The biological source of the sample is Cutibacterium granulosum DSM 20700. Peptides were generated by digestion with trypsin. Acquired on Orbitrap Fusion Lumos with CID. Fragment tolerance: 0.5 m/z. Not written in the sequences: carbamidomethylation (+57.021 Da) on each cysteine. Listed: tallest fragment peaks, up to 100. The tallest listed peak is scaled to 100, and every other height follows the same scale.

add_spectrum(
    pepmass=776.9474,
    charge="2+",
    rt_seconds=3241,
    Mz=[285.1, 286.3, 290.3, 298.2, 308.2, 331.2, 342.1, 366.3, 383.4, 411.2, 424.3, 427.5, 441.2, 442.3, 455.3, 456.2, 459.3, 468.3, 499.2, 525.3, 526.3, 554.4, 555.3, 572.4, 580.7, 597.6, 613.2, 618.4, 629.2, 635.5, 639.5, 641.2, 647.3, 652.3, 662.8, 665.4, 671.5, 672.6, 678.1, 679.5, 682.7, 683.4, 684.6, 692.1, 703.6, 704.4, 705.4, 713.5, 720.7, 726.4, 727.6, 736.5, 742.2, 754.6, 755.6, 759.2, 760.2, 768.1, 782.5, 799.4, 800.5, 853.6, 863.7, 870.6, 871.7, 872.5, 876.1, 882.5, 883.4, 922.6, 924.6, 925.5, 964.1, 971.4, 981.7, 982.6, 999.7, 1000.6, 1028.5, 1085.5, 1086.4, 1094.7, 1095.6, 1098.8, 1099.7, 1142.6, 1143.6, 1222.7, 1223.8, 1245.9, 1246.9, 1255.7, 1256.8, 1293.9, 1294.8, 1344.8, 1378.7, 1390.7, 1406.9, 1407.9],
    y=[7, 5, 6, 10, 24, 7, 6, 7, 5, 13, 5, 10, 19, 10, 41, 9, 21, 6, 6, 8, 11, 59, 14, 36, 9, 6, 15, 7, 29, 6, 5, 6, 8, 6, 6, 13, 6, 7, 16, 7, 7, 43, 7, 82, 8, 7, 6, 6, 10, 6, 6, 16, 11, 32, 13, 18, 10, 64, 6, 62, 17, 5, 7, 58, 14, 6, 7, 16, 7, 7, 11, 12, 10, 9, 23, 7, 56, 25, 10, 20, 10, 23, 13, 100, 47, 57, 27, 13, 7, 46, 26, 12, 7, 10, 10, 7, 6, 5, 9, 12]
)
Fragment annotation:
331.2  y_3+ +ALK
459.3  y_4+ +Q
572.4  y_5+ +L
671.5  y_6+ +V
799.4  y_7+ +Q
870.6  y_8+ +A
999.7  y_9+ +E
1098.8  y_10+ +V
1245.9  y_11+ +F
692.1  y_12++ +H
720.7  y_13++ +G
308.2  b_3+ +IGH
455.3  b_4+ +F
554.4  b_5+ +V
683.4  b_6+ +E
754.6  b_7+ +A
882.5  b_8+ +Q
1094.7  b_10+ +VL
1222.7  b_11+ +Q
1293.9  b_12+ +A
1406.9  b_13+ +L
782.5  y_7-NH3+
853.6  y_8-NH3+
290.3  b_3-H2O+
665.4  b_6-H2O+
736.5  b_7-H2O+
526.3  a_5+
726.4  a_7+
981.7  b_9+ or y_9-H2O+
768.1  parent-H2O++
456.2  b_4+ 13C
555.3  b_5+ 13C
684.6  b_6+ 13C
755.6  b_7+ 13C
800.5  y_7+ 13C
871.7  y_8+ 13C
883.4  b_8+ 13C
1000.6  y_9+ 13C
1095.6  b_10+ 13C
1099.7  y_10+ 13C
1223.8  b_11+ 13C
1246.9  y_11+ 13C
1294.8  b_12+ 13C
Leading candidate: IGHFVEAQVLQALK [99%]
Molecular formula: C72H117N19O19 | Precursor mass error: +1.9 ppm | Share of listed intensity explained: 66% | Taxon: Cutibacterium granulosum | Residues the ladder does not order: none